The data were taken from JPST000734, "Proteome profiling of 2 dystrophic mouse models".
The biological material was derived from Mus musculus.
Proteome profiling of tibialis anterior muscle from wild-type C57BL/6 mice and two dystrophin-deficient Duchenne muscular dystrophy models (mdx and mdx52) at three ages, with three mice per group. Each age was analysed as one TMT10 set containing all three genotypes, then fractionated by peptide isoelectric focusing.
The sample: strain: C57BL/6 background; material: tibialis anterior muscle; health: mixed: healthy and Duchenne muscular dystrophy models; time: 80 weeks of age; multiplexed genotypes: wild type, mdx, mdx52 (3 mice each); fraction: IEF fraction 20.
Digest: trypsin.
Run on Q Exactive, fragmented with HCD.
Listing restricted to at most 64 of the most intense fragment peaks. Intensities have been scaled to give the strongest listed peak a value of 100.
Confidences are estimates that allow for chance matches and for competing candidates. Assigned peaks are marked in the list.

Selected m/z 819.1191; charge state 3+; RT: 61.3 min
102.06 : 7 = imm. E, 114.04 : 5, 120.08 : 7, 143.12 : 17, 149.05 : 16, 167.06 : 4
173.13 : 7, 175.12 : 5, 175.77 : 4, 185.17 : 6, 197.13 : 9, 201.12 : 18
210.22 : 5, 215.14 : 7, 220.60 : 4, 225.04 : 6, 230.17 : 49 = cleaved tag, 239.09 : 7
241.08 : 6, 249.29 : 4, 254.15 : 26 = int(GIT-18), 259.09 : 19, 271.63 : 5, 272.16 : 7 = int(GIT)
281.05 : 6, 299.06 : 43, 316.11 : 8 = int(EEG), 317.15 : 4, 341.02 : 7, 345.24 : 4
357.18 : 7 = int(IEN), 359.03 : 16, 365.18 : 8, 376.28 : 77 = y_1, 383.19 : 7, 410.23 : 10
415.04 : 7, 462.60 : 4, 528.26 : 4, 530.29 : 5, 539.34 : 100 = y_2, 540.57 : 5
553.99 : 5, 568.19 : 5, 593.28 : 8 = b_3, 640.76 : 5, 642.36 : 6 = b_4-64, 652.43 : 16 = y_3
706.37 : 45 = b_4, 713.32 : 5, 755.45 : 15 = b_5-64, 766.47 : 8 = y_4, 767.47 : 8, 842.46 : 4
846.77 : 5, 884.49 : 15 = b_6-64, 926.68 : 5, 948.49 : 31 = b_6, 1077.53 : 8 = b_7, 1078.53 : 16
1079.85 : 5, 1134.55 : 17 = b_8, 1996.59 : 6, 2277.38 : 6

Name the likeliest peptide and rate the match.
[+229.1629]-M[+15.9949]TDLLEEGITVIENIYK[+229.1629]
Probability correct: 99%

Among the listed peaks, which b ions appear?
b3, b4, b6, b7 and b8.

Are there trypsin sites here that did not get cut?
It has none.

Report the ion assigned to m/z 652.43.
It is y_3 at m/z 652.43: the last 3 residues (IYK), charge 1+.